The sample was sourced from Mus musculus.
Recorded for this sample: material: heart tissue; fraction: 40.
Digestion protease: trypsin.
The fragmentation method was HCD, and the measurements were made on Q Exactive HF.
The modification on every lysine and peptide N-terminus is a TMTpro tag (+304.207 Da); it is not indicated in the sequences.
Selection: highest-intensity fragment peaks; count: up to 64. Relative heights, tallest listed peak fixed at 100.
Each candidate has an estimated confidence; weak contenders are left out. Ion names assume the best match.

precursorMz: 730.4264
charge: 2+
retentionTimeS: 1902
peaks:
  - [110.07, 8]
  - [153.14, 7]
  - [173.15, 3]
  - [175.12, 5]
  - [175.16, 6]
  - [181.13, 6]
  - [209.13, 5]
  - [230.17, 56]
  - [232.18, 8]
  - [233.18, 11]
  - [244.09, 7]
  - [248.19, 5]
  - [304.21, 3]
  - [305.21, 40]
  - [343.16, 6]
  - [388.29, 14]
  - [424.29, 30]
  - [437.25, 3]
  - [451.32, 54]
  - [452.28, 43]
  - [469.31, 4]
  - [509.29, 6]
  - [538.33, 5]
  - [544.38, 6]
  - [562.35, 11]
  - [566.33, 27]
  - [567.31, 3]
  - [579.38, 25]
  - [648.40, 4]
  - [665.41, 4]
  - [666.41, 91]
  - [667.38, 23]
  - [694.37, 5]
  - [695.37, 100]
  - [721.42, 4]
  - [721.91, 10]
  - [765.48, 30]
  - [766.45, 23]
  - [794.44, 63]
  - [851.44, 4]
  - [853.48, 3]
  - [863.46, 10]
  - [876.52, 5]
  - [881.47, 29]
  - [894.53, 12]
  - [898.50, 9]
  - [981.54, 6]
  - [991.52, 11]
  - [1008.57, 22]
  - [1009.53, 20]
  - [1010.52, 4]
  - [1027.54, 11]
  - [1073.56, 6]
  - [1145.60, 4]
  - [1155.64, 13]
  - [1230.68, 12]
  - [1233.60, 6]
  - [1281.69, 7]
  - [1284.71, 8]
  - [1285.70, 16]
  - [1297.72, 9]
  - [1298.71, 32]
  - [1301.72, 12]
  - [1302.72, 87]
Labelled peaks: 451.32 [y1], 579.38 [y2], 666.41 [y3], 765.48 [y4], 894.53 [y5], 1008.57 [y6], 452.28 [b1], 566.33 [b2], 695.37 [b3], 794.44 [b4], 881.47 [b5], 1009.53 [b6], 562.35 [y2-NH3], 648.40 [y3-H2O], 876.52 [y5-H2O], 863.46 [b5-H2O], 991.52 [b6-H2O], 424.29 [a1], 538.33 [a2], 667.38 [a3], 766.45 [a4], 853.48 [a5], 981.54 [a6], 721.42 [prec-H2O 2+], 721.91 [prec-NH3 2+], 244.09 [internal NE], 343.16 [internal NEV], 305.21 [tag ion]
Suggested sequence: FNEVSQK - 99%
Theoretical neutral mass: 1458.8328 Da
Explained intensity: 64%
Bonds covered: 6 of 6
From protein: Fibrillin-1 (Fbn1, Q61554)
Position in protein: 279-285
Precursor neutral mass: 1458.838 Da
Residues the ladder does not order: none